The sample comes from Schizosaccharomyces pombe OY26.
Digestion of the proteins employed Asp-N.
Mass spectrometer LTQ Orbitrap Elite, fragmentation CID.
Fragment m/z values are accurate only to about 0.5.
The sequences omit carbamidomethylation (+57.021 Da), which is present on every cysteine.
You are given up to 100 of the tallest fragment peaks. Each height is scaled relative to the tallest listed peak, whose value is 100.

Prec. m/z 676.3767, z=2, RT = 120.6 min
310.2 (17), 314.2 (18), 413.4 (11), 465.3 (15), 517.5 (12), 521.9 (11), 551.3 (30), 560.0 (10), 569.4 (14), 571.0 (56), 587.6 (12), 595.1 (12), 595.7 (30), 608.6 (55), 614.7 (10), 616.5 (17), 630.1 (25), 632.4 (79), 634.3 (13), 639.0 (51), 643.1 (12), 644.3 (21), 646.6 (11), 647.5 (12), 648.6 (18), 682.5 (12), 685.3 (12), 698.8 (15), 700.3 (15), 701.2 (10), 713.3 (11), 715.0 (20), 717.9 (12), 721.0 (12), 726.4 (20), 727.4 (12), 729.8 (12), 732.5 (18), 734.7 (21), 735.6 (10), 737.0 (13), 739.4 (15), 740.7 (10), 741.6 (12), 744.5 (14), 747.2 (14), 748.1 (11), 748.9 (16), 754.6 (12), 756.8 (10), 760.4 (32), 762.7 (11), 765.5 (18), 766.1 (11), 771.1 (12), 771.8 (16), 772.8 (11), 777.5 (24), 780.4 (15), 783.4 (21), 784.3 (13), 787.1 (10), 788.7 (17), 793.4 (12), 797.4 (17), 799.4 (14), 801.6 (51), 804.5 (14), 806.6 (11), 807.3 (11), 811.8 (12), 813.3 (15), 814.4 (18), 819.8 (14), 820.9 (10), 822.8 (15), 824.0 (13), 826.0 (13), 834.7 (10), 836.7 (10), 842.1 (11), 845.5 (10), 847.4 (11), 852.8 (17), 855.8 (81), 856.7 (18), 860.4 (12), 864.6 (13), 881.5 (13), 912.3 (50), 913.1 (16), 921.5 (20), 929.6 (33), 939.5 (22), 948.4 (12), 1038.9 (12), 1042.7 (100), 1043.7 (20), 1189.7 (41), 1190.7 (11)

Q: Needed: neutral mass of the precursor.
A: Evaluating 2 × (m/z − 1.00728) gives 1350.739 Da.

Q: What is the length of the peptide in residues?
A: A total of 13 residues.

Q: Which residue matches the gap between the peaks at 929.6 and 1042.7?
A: Spacing 113.1 -> leucine or isoleucine (L/I), residue mass 113.1.

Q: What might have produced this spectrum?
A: DVVVSSLTKIFSG
Match confidence: firm

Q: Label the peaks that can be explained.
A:
ion	m/z
y3	310.2
b3	314.2
b4	413.4
y5	551.3
y11^2+ or b6-H2O	569.4
b12^2+	639.0
y7	765.5
b8	801.6
b9	929.6
y9	939.5
b10	1042.7
b10 isotope	1043.7
b11	1189.7
b11 isotope	1190.7

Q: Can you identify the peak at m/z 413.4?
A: The ion b4 accounts for m/z 413.4: the first 4 residues (DVVV), charge 1+.